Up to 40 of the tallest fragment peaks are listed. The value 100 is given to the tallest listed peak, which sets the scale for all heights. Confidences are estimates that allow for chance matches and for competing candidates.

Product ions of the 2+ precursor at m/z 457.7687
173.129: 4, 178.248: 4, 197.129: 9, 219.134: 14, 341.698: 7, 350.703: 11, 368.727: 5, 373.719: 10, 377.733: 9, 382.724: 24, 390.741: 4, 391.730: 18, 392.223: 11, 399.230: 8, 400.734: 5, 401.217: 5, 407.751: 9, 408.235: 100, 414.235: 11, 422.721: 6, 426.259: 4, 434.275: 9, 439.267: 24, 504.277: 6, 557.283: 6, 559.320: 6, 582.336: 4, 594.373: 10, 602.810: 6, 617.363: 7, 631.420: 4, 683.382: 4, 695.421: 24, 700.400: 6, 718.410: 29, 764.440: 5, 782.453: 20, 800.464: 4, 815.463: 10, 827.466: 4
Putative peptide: VPTLRSEL
Estimated confidence: 0.99
Mass error: -0.5 ppm; Intensity explained: 42%; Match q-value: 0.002
Interpreted peaks: 197.13 = b2+; 350.70 = y6-H2O++; 392.22 = b7++; 399.23 = y7-H2O++; 408.24 = y7++; 504.28 = y4+; 617.36 = y5+; 700.40 = y6-H2O+; 718.41 = y6+; 815.46 = y7+
Likely interfering peptide: LPRGGLTSI [z=2] - 219.13 = y2+; 594.37 = b6+; 695.42 = b7+; 782.45 = b8+; 800.46 = y8+

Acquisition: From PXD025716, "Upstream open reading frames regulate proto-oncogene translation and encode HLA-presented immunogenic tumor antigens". This one is from Homo sapiens. Protease: none. Fragmentation technique: CID.